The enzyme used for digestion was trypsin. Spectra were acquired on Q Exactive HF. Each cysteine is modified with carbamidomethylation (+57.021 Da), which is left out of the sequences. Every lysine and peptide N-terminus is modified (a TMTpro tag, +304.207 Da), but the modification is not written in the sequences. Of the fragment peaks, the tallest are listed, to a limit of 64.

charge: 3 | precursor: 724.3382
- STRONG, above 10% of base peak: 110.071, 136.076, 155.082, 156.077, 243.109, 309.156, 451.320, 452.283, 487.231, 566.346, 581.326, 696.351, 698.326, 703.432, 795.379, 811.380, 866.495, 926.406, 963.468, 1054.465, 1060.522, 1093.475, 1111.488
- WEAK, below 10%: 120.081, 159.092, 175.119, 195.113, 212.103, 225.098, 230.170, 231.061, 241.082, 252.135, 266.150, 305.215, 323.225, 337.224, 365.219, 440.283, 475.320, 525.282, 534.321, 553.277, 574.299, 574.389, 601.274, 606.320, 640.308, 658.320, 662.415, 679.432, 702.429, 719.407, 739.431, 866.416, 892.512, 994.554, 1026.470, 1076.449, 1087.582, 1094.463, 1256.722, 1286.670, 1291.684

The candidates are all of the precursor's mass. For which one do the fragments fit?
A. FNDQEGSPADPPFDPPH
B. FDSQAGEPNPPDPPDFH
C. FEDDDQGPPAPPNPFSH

C

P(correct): 0.99
Identified fragments:
m/z 795.379: y7
m/z 1111.488: b7
m/z 110.071: immonium H
m/z 926.406: b5
m/z 487.231: y4
m/z 811.380: b4
m/z 452.283: b1
m/z 1060.522: y10
m/z 156.077: y1
m/z 698.326: y6
m/z 963.468: y9
m/z 581.326: b2
m/z 696.351: b3
m/z 309.156: internal PPN
m/z 1054.465: b6
m/z 1093.475: b7-H2O
m/z 243.109: y2
m/z 155.082: internal GP
m/z 120.081: immonium F
m/z 305.215: whole tag
m/z 252.135: internal GPP
m/z 266.150: internal PPA
m/z 195.113: internal PP
m/z 640.308: internal PPNPFS
m/z 866.416: y8
m/z 212.103: internal PN
m/z 574.299: internal PPAPPN
m/z 1026.470: a6
m/z 601.274: y5
m/z 1094.463: b7-NH3
m/z 231.061: internal DD
m/z 225.098: y2-H2O
m/z 553.277: internal PPNPF